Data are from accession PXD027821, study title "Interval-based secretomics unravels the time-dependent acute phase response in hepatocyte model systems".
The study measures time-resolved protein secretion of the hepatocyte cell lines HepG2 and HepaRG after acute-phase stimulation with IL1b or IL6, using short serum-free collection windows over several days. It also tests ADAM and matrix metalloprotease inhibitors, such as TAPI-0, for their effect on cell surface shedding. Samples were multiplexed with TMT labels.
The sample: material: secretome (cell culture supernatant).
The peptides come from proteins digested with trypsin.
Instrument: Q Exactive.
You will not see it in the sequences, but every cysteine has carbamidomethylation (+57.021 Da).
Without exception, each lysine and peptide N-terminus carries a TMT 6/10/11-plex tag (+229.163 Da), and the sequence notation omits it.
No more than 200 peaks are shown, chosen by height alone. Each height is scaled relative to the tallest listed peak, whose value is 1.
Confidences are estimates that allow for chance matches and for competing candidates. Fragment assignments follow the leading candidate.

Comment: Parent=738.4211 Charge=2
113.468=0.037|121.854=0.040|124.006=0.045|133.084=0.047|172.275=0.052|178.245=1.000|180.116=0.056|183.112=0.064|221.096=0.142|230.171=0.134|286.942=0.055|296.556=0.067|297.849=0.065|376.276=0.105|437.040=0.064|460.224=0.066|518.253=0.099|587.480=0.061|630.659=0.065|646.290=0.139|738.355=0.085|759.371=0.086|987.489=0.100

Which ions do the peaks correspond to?
- 646.290: b4
- 230.171: tag ion
- 376.276: y1
- 987.489: b7
- 759.371: b5
- 460.224: b2

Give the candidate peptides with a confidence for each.
#1 DDADLVELK (99%)